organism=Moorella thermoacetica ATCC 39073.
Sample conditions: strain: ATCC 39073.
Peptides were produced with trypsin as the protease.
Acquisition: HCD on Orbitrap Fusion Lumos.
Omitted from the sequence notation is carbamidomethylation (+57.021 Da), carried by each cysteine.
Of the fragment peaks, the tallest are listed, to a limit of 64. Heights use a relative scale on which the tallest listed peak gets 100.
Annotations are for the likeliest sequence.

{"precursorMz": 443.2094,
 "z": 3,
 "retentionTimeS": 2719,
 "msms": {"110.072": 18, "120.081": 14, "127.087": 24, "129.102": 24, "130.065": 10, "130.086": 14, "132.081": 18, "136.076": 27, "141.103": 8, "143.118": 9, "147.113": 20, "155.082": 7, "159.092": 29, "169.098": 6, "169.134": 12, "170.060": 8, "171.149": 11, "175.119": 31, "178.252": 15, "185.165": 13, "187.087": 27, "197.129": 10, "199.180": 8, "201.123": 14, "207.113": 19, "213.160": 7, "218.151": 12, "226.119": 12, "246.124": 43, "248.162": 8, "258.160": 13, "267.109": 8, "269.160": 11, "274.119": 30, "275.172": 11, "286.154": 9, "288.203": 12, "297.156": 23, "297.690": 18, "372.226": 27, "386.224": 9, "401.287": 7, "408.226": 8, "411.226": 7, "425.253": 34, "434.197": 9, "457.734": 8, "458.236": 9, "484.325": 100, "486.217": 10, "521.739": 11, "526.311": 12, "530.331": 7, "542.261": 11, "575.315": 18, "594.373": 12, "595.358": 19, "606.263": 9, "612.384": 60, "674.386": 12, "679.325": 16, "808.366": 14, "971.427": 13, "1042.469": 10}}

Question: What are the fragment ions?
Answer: immonium W (159.092); immonium Y (136.076); y1-H2O (129.102); y1 (147.113); immonium H (110.072); y5 (679.325); y1-NH3 (130.086); y6 (808.366); y7 (971.427); a2 (258.160); y4 (542.261); y8^2 (521.739); y8 (1042.469); y7^2 (486.217); b2 (286.154); y9-NH3^2 (606.263); y2 (248.162); y3 (411.226)

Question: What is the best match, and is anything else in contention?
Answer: VWAYEHMYTK
Certainty: 0.99
Runners-up: -

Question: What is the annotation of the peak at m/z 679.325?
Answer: The peak at m/z 679.325 comes from y5, that is, the last 5 residues (HMYTK), charge 1+.

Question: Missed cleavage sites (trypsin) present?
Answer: No.